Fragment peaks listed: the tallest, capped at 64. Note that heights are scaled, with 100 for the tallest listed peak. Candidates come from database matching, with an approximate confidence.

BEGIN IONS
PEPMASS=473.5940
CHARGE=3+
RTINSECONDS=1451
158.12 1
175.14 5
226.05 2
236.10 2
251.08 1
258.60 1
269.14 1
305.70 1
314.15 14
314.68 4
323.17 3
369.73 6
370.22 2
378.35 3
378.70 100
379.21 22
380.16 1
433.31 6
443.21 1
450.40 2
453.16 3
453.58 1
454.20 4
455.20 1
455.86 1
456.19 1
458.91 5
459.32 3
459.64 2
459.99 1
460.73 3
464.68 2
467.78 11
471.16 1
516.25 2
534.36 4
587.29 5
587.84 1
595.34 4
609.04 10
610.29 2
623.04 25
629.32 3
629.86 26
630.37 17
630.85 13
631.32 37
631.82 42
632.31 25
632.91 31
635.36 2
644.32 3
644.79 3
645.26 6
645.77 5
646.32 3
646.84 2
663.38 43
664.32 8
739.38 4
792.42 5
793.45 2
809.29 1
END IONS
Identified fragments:
175.14  y(1) +R
314.15  y(5)^2+
378.70  y(6)^2+ +E
433.31  b(1) +[TMTpro]-Q
534.36  b(2) +T
663.38  b(3) +E
792.42  b(4) +E
587.29  b(7)^2+ +RPQ
623.04  b(8)^2+ +A
635.36  a(3)
467.78  p-H2O^3+
664.32  b(3) isotope
793.45  b(4) isotope
Ranking:
* [TMTpro]-QTEERPQAR	0.99
Mods: a TMTpro tag on the N-terminus
Formula: C52[13C]7H100N18[15N]2O20
Calculated monoisotopic mass: 1417.7598 Da
Error: +0.2 ppm
Organism: Streptomyces formicae
Neutral mass: 1417.760 Da
Order not fixed by the main ion series: R5-Q7

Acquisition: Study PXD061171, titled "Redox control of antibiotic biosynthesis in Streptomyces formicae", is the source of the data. The biological material was derived from Streptomyces formicae. Sample details: material: whole-cell biomass; medium: SFM agar; time: 5 days growth. Peptides were produced with trypsin as the protease. MS instrument: Orbitrap Eclipse | fragmentation: CID. Fragments were measured at unit resolution, so match them within 0.5 m/z.